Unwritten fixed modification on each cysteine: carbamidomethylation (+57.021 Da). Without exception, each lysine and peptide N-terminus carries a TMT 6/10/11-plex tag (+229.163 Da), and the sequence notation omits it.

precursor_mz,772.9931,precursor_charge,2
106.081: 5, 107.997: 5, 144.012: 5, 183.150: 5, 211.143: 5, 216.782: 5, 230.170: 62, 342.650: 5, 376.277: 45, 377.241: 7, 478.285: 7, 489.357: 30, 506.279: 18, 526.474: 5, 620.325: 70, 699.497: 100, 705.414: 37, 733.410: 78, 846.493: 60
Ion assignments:
183.150  int IP-CO
211.143  int IP
230.170  whole tag
376.277  y(1)
377.241  b(1)
478.285  a(2)
489.357  y(2)
506.279  b(2)
620.325  b(3)
699.497  y(4)
705.414  a(4)
733.410  b(4)
846.493  b(5)
Rank 1: FENLIPILK, 0.99
Molecular formula: C69[13C]8H127N13[15N]2O17
Mass error: -1.7 ppm
Matched intensity: 95%
Cleavages seen: 7 of 8
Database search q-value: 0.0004
From protein: Non-receptor tyrosine-protein kinase TYK2 (TYK2, P29597)
Residues: 1162-1170
Neutral mass: 1543.972 Da
Order taken from the database: P6-I7

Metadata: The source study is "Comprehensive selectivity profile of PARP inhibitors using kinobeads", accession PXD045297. Derived from Homo sapiens. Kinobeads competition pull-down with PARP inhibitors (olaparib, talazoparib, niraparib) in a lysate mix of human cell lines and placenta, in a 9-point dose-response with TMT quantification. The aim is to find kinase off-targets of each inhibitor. Recorded for this sample: material: lysate mix of HEK293, K-562, HepG2 cells and placenta; method: kinobeads pull-down, TMT labelled. The enzyme used for digestion was trypsin.